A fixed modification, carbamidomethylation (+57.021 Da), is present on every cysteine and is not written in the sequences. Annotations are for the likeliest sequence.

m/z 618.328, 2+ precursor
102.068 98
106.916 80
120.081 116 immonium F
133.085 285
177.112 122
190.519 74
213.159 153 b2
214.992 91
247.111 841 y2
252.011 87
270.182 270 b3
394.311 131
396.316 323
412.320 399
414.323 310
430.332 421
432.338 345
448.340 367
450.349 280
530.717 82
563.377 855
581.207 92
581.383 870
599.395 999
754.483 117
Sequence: VLGIPAFGFSPM
Estimated confidence: possible, 60%
Lower-ranked matches: anything else [possible, 40%]
Observed mass: 1234.641 Da

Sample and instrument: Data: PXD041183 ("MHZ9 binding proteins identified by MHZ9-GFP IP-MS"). Organism: Oryza sativa. Conditions of this sample: material: etiolated seedlings; treatment: ethylene; dose: 10 μL/L; time: 8 h ethylene, 2-day-old seedlings; extract: GFP-Trap immunoprecipitation. Digest: trypsin. What were the spectra measured on? Q Exactive.